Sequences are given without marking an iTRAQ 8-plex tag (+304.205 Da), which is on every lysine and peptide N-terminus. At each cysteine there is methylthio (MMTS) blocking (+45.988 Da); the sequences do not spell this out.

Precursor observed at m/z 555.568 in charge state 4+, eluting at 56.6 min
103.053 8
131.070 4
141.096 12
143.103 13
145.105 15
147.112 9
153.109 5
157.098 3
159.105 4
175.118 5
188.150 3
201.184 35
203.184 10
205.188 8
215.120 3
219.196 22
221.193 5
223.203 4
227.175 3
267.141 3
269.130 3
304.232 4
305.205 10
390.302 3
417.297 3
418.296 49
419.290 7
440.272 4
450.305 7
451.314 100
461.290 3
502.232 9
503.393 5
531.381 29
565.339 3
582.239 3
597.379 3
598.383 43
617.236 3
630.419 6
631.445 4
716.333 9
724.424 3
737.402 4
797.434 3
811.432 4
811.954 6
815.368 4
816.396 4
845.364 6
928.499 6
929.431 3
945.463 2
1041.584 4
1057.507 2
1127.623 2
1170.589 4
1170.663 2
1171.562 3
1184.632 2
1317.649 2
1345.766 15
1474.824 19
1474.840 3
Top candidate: LLVVDRETDEFFK 99%
Molecular formula: C88[13C]14H163N23[15N]2O29 | Calculated monoisotopic mass: 2218.2459 Da | Bonds covered: 7 of 12 | Source protein: Na(+)/H(+) exchange regulatory cofactor NHE-RF1 (NHERF1, O14745) | Neutral mass: 2218.243 Da | Residues whose order the peaks leave open: V3-E7, T8-D9
Interpreted peaks:
451.314,y1 +K
598.383,y2 +F
418.296,b1 +L
531.381,b2 +L
565.339,b7^2
1345.766,b9 +TD
1474.824,b10 +E
811.432,b11^2 +F
390.302,a1
503.393,a2

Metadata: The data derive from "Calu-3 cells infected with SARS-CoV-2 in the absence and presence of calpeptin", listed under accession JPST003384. The sample derives from Homo sapiens. Conditions of this sample: strain: Calu-3; material: cells. The proteins underwent trypsin digestion. Instrument: TripleTOF 5600.